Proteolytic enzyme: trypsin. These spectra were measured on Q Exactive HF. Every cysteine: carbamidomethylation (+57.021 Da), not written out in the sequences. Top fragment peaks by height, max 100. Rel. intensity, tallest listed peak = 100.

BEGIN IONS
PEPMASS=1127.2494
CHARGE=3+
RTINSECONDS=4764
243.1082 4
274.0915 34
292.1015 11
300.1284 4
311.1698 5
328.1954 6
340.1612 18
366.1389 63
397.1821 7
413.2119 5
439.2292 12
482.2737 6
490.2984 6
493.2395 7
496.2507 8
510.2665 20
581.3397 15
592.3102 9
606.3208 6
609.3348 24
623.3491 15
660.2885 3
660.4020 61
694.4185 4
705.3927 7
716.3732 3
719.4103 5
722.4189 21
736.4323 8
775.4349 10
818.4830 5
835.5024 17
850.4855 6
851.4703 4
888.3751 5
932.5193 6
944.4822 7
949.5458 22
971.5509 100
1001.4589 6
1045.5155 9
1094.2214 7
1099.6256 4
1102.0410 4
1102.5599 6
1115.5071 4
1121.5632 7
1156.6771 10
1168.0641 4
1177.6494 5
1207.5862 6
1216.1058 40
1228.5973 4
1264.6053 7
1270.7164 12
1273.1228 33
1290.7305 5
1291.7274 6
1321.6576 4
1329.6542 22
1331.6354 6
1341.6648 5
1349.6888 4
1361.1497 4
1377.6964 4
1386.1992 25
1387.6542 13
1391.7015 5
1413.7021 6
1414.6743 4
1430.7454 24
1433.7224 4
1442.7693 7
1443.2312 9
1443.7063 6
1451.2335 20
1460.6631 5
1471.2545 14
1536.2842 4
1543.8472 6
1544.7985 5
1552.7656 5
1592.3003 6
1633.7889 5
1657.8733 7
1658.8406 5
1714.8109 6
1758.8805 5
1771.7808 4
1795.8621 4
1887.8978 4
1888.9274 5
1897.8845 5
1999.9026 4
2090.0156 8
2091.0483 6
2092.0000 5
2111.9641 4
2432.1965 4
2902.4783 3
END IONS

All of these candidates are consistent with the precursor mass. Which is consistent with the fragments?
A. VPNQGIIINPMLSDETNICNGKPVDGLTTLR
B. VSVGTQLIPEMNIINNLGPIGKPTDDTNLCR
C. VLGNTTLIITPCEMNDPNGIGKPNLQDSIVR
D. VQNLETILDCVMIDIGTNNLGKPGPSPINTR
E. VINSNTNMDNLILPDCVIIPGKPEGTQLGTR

Option A. Matches (b and y ions) = 30 for A, 0 for B, 0 for C, 1 for D and 2 for E.

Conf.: 0.99
Peaks accounted for:
| m/z | ion |
|---|---|
| 971.55 | y9 |
| 660.40 | y6 |
| 1216.11 | y22^2 |
| 1273.12 | y23^2 |
| 1386.20 | y25^2 |
| 1430.75 | y13 |
| 609.33 | b6 |
| 1329.65 | y24^2 |
| 949.55 | b9 |
| 722.42 | b7 |
| 510.27 | PNQGI internal |
| 340.16 | PNQ internal |
| 835.50 | b8 |
| 623.35 | PNQGII internal |
| 581.34 | a6 |
| 1471.25 | y27^2 |
| 1270.72 | y12 |
| 439.23 | b4 |
| 1156.68 | y11 |
| 775.43 | y7 |
| 592.31 | b6-NH3 |
| 1045.52 | y19^2 |
| 2090.02 | y19 |
| 496.25 | b5 |
| 1657.87 | y15 |
| 944.48 | y17^2 |
| 1121.56 | precursor-NH3^3 |
| 1264.61 | y23-NH3^2 |
| 1442.77 | y26^2 |
| 397.18 | PNQG internal |
| 705.39 | b7-NH3 |
| 1094.22 | y30^3 |
| 1207.59 | y22-NH3^2 |
| 932.52 | b9-NH3 |
| 1592.30 | y29^2 |
| 1543.85 | y14 |
| 1291.73 | b12+i |
| 490.30 | y4 |
| 1413.70 | y13-NH3 |
| 818.48 | b8-NH3 |
| 1177.65 | b11 |
| 1290.73 | b12 |
| 413.21 | NQGI internal |
| 311.17 | b3 |
| 2092.00 | b19-H2O |
| 1433.72 | y26-H2O^2 |
| 300.13 | NQG internal |
| 1102.04 | y20^2 |
| 1377.70 | y25-NH3^2 |
| 1099.63 | y10 |
| 243.11 | NQ internal |